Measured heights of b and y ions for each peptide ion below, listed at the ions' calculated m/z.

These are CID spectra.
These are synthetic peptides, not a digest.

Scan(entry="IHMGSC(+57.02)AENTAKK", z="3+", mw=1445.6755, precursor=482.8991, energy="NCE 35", m_z=np.array([138.108, 147.113, 191.599, 220.110, 224.150, 251.150, 263.626, 275.208, 281.171, 343.641, 345.693, 346.245, 379.160, 381.211, 382.191, 439.212, 443.681, 447.293, 461.227, 500.702, 504.743, 526.244, 533.253, 551.226, 561.336, 586.745, 598.774, 650.792, 667.303, 686.275, 690.378, 757.312, 761.415, 886.355, 921.446, 1000.398, 1008.478, 1065.499, 1101.445, 1172.482, 1196.540]), rel_int=np.array([1, 1, 1, 1, 1, 17, 1, 1, 2, 1, 1, 1, 1, 1, 5, 4, 1, 2, 1, 1, 1, 1, 16, 1, 5, 1, 100, 1, 11, 2, 3, 2, 2, 1, 1, 1, 1, 1, 1, 1, 1]), label=["y2^2", "y1", "b3^2", "b4^2", "y4^2", "b2", "b5^2", "y2", "y5^2", "b6^2", "y6^2", "y3", "b7^2", "y7^2", "b3", "b4", "b8^2", "y4", "y8^2", "b9^2", "y9^2", "b5", "y10^2", "b10^2", "y5", "b11^2", "y11^2", "b12^2", "y12^2", "b6", "y6", "b7", "y7", "b8", "y8", "b9", "y9", "y10", "b10", "b11", "y11"])

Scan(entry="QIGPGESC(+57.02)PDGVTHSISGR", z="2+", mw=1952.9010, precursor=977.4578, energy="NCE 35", m_z=np.array([299.171, 319.172, 396.224, 432.257, 453.246, 457.246, 519.289, 563.286, 582.288, 643.301, 656.347, 669.320, 686.817, 718.317, 751.339, 757.395, 779.849, 818.375, 828.376, 829.351, 856.886, 890.402, 913.429, 913.485, 926.404, 1028.512, 1041.431, 1098.452, 1125.565, 1197.521, 1285.595, 1298.568, 1372.627, 1435.627, 1501.670, 1522.659, 1558.691, 1635.743, 1655.744, 1712.766, 1722.775, 1779.797, 1825.850]), rel_int=np.array([1, 8, 1, 4, 1, 1, 19, 3, 2, 2, 15, 3, 9, 11, 2, 34, 3, 1, 36, 1, 92, 5, 100, 100, 1, 2, 11, 2, 42, 4, 12, 3, 25, 39, 1, 1, 1, 2, 1, 3, 1, 1, 1]), label=["b3", "y3", "b4", "y4", "b5", "y9^2", "y5", "y11^2", "b6", "y12^2", "y6", "b7", "y13^2", "b14^2", "y14^2", "y7", "y15^2", "b16^2", "y16^2", "b8", "y17^2", "b18^2", "y18^2", "y9", "b9", "y10", "b10", "b11", "y11", "b12", "y12", "b13", "y13", "b14", "y14", "b15", "y15", "b16", "y16", "y17", "b17", "b18", "y18"])

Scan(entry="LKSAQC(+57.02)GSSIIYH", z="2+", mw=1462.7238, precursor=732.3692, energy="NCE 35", m_z=np.array([242.186, 319.140, 329.218, 360.190, 373.187, 388.701, 400.255, 432.224, 460.219, 516.761, 528.314, 532.745, 545.308, 568.264, 573.303, 611.780, 632.340, 654.834, 675.827, 688.345, 719.372, 745.366, 776.394, 832.398, 919.430, 936.424, 1032.514, 1064.483, 1135.520, 1145.598, 1222.552, 1308.662, 1350.647]), rel_int=np.array([11, 41, 4, 1, 1, 1, 6, 26, 1, 3, 8, 4, 9, 3, 12, 5, 17, 5, 20, 19, 5, 3, 25, 10, 15, 42, 34, 10, 20, 90, 88, 100, 1]), label=["b2", "y2", "b3", "y6^2", "b7^2", "y7^2", "b4", "y3", "b9^2", "b10^2", "b5", "y9^2", "y4", "y10^2", "b11^2", "y11^2", "y5", "b12^2", "y12^2", "b6", "y6", "b7", "y7", "b8", "b9", "y8", "b10", "y9", "y10", "b11", "y11", "b12", "y12"])

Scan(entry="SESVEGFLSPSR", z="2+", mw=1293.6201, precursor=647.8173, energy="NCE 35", m_z=np.array([217.082, 262.151, 304.114, 353.698, 359.204, 382.208, 403.182, 446.236, 496.264, 532.225, 539.780, 559.320, 589.246, 604.301, 706.388, 736.315, 763.410, 849.399, 892.452, 936.431, 991.521, 1033.484, 1078.553, 1120.516, 1207.595]), rel_int=np.array([6, 1, 4, 1, 50, 1, 3, 100, 5, 10, 10, 40, 4, 1, 14, 10, 51, 27, 39, 21, 7, 1, 15, 1, 1]), label=["b2", "y2", "b3", "y6^2", "y3", "y7^2", "b4", "y4", "y9^2", "b5", "y10^2", "y5", "b6", "y11^2", "y6", "b7", "y7", "b8", "y8", "b9", "y9", "b10", "y10", "b11", "y11"])

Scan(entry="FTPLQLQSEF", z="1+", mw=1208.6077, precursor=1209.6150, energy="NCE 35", m_z=np.array([346.176, 382.161, 459.260, 510.219, 587.319, 623.304, 700.403, 751.362, 828.461, 864.446, 915.493, 961.499, 1044.536, 1062.547]), rel_int=np.array([1, 1, 1, 2, 6, 5, 14, 7, 20, 1, 10, 100, 49, 2]), label=["b3", "y3", "b4", "y4", "b5", "y5", "b6", "y6", "b7", "y7", "b8", "y8", "b9", "y9"])